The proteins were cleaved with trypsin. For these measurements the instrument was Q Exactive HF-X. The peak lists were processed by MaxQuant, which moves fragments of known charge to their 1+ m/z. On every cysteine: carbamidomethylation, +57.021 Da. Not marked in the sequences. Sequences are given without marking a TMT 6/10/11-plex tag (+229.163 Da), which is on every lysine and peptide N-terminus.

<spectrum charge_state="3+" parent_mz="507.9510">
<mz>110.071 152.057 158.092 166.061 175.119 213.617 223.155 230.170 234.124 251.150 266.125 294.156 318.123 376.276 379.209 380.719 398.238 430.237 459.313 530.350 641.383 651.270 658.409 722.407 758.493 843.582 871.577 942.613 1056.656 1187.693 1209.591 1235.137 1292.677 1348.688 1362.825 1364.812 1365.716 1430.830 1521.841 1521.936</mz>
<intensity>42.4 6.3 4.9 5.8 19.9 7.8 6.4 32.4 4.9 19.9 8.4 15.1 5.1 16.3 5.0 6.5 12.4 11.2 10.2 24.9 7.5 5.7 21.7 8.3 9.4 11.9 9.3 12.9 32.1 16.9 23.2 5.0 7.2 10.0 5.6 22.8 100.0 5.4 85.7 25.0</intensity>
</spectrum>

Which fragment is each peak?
{"y1": 175.119, "y5": 651.270, "b3": 758.493, "b4": 871.577, "b5": 942.613, "b6": 1056.656, "b7": 1187.693, "y1-17": 158.092, "y2-17": 318.123, "a4": 843.582, "p": 1521.841, "tag ion": 230.170}

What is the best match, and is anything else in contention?
GKNIANMCR
How sure: very strong, 99%

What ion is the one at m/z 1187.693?
The ion b7 accounts for m/z 1187.693: the first 7 residues (GKNIANM), charge 1+.

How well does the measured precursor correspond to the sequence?
The theoretical m/z is 507.9513, which gives an error of -0.6 ppm.